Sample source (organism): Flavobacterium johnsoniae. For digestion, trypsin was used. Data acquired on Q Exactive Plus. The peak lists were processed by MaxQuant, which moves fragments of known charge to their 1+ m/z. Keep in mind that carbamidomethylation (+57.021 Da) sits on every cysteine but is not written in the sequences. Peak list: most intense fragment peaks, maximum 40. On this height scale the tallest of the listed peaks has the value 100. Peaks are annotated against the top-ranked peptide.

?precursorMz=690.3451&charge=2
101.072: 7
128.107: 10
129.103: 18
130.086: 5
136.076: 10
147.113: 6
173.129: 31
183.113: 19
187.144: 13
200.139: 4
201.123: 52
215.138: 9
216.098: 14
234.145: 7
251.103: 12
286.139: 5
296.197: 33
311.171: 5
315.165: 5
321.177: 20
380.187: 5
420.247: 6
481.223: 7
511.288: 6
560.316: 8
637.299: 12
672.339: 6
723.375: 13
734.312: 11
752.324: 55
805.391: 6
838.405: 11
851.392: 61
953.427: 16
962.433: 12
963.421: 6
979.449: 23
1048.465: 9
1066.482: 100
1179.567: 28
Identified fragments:
y1: 147.113
y2: 234.145
y3: 321.177
y4: 420.247
y6: 637.299
y7: 752.324
y8: 851.392
y9: 979.449
y10: 1066.482
y11: 1179.567
b2: 201.123
y1-H2O: 129.103
y1-NH3: 130.086
y7-H2O: 734.312
y9-NH3: 962.433
y9-H2O(2+): 481.223
y10-H2O: 1048.465
b2-H2O: 183.113
b3-H2O: 296.197
b5-H2O: 511.288
a2: 173.129
internal TI-CO: 187.144
internal TI: 215.138
internal SQ: 216.098
internal SQV: 315.165
imm Q: 101.072
Proposed sequence: VTISQVS[Formyl]GCVSSK (0.90)
Modifications: formylation on S7 | Precursor mass error: -0.4 ppm | Share of listed intensity explained: 83% | Source protein: SprC (sprC, A1E5U3) | Residues the ladder does not order: V1-T2, G8-C9